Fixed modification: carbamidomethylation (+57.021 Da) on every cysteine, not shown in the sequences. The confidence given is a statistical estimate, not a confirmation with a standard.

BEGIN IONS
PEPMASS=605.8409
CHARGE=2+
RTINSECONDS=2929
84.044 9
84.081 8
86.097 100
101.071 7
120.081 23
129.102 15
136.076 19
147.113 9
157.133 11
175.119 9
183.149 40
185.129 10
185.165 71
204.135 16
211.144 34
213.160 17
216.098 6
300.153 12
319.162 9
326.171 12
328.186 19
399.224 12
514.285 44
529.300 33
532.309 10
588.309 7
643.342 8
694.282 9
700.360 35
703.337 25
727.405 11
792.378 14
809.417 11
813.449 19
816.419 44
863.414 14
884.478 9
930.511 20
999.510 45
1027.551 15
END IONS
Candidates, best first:
1) LAPLLDEQVGR, almost certain
Chemical formula: C53H91N15O17
Theoretical neutral mass: 1209.6717 Da
Precursor mass error: -3.7 ppm
Share of listed intensity explained: 26%
Cleavages seen: 5 of 10
Neutral mass: 1209.667 Da
Order not shown by the fragments: L1-A2, P3-L4, E7-G10
Matched peaks: 84.044 -> E-18 immonium, 86.097 -> L/I immonium, 101.071 -> Q immonium, 157.133 -> a2, 175.119 -> y1, 185.129 -> b2, 588.309 -> y5, 703.337 -> y6, 816.419 -> y7

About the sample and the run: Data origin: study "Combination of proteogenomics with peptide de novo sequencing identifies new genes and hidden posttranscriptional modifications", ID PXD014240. The sample is from Sordaria macrospora. Proteins were cut into peptides with trypsin.